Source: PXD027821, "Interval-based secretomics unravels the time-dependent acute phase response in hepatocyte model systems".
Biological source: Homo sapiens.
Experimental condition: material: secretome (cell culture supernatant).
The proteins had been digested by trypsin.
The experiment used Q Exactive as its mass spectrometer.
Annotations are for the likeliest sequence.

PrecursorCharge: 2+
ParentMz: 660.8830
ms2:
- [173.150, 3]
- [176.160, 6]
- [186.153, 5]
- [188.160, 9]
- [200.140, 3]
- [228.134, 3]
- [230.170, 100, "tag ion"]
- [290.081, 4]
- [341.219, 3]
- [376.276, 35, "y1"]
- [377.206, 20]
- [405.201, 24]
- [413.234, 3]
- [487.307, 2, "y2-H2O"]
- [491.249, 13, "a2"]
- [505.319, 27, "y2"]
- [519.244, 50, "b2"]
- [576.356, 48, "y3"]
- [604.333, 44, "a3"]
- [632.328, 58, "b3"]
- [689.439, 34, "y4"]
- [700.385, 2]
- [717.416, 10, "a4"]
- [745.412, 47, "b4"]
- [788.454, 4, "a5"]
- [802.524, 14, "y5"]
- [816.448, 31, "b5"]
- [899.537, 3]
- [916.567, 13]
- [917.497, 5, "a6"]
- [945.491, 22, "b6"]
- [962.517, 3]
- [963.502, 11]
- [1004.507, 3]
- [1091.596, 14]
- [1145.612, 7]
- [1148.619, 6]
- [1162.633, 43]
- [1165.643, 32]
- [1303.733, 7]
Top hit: [TMT6plex]-C[Carbamidomethyl]EILAEK[TMT6plex] - leaning; [TMT6plex]-C[Carbamidomethyl]EIALEK[TMT6plex] - doubtful
The peaks leave doubt about the order of one residue pair.